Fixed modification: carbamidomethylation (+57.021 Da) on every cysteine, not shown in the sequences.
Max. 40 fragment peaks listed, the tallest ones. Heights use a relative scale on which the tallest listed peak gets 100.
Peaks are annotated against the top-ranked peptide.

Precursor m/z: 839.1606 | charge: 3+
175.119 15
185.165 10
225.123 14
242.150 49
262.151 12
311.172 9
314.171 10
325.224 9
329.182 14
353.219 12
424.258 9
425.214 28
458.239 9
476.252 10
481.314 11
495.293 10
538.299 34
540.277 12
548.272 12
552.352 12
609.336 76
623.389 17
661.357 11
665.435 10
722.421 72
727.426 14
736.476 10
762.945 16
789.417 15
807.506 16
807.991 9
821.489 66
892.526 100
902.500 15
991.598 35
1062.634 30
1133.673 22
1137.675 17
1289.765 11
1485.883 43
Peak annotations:
175.12 y1+ +R
262.15 y2+ +S
425.21 y3+ +Y
538.30 y4+ +L
609.34 y5+ +A
722.42 y6+ +L
821.49 y7+ +V
892.53 y8+ +A
991.60 y9+ +V
1062.63 y10+ +A
1133.67 y11+ +A
1289.77 y13+ +GV
1485.88 y15+ +PV
1137.68 y22++
242.15 b2+ +IQ
329.18 b3+ +S
476.25 b4+ +F
789.42 b7+ +LEA
902.50 b8+ +L
727.43 b14++
762.95 b15++ +A
225.12 b2-NH3+
311.17 b3-H2O+
458.24 b4-H2O+
314.17 int(LEA)
325.22 int(KPV)
353.22 int(PVGV)
424.26 int(PVGVA)
495.29 int(PVGVAA)
Peptide matches: {"IQSFLEALKPVGVAAVAVLALYSR": "99%"}
Calculated mass: 2514.4574 Da; Intensity explained: 85%; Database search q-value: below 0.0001; From protein: Uncharacterized protein (Esi_0017_0120, D7FML9); Position in protein: 241-264; Residues whose order the peaks leave open: I1-Q2, L5-A7, P10-V11, G12-V13

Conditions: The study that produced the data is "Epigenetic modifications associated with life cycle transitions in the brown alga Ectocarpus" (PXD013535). Material from Ectocarpus siliculosus was analysed. Sample conditions: strain: Ec32; material: histones from isolated nuclei; extract: acid-extracted histones, SDS-PAGE gel band, protease digest. Cleavage enzyme: trypsin. Instrument and fragmentation method: Q Exactive HF-X, HCD.